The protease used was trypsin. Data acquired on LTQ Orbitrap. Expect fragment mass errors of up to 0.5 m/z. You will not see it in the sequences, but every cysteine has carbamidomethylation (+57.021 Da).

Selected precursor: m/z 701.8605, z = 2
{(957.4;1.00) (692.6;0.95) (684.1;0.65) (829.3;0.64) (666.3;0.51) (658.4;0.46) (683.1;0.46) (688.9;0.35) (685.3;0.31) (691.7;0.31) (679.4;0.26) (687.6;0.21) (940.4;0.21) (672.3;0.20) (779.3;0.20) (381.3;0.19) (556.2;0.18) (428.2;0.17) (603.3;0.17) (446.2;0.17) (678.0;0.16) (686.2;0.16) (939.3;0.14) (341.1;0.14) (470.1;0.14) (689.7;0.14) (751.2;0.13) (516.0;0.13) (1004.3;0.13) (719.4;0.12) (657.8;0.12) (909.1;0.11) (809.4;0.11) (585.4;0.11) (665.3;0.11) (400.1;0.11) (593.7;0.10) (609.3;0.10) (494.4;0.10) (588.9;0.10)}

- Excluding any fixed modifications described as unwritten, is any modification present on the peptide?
  Yes, the peptide carries a heavy SILAC label on R13.

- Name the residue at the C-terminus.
  Arginine, R.

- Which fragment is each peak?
  y3	381.3
b5-H2O	428.2
b5	446.2
y4	494.4
b6-H2O	556.2
y5	609.3
y6	666.3
parent-H2O^2	692.6
b7-H2O	719.4
y7	829.3
y8-H2O	939.3
y8-NH3	940.4
y8	957.4
b10-H2O	1004.3

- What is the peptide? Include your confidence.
  1. MGSGIQYGDISLR(+6) - confident, 99%

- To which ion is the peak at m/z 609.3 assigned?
  The annotation at m/z 609.3 is y5, which stands for the last 5 residues (DISLR), charge 1+.

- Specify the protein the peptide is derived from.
  Ras-related protein Rab-4B (Rab4b, Q91ZR1), residues 183 to 195.

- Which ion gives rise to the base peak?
  The peak at m/z 957.4 is y8: the last 8 residues (QYGDISLR), charge 1+.